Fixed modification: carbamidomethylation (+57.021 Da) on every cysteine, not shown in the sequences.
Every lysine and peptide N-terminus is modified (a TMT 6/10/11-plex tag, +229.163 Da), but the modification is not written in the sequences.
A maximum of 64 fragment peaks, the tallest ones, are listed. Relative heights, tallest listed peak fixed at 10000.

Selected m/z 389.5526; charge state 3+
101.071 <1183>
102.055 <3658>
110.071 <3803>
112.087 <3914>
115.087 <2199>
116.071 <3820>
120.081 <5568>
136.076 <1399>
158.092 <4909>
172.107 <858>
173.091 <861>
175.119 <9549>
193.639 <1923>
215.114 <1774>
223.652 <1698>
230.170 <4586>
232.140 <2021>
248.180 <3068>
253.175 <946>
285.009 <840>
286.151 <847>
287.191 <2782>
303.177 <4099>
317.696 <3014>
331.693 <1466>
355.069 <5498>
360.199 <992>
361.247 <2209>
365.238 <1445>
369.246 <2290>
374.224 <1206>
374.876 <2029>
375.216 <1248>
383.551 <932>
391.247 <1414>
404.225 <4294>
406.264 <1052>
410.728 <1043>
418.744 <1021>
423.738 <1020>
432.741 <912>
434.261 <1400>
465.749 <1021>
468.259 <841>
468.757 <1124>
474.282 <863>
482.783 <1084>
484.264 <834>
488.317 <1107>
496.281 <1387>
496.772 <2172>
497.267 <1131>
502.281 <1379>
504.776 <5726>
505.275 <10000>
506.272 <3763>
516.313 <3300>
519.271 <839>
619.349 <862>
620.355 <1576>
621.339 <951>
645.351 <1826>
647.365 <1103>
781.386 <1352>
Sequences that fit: {"RFETTAGR": 0.99}
Mods: only the fixed ones | Theoretical neutral mass: 1165.6407 Da | Precursor mass error: -4.0 ppm | Protein: DNA-directed RNA polymerase subunit beta' (rpoC, A0A3T1CE65) | Residues: 578-585 | Taxon: Qipengyuania flava | Observed mass: 1165.636 Da
Ion assignments: 102.055 immonium E, 112.087 immonium R-NH3, 120.081 immonium F, 158.092 y1-NH3, 173.091 internal TA, 175.119 y1, 193.639 b1²⁺, 215.114 y2-NH3, 230.170 intact tag, 232.140 y2, 286.151 y3-NH3, 303.177 y3, 331.693 b3²⁺, 383.551 p-H2O³⁺, 404.225 y4, 423.738 b5-H2O²⁺, 432.741 b5²⁺, 468.259 b6²⁺, 496.772 b7²⁺, 505.275 y5, 516.313 b2-NH3, 645.351 b3-NH3, 781.386 y7

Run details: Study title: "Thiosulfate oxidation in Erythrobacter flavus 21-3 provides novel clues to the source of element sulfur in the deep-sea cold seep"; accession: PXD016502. In terms of species, the sample is from Qipengyuania flava. Conditions of this sample: strain: 21-3; genome: CP032228; material: cells; genotype: wild type; medium: 2216E marine broth in artificial seawater. The proteins were cleaved with trypsin. Instrument = Q Exactive Plus; fragmentation = HCD.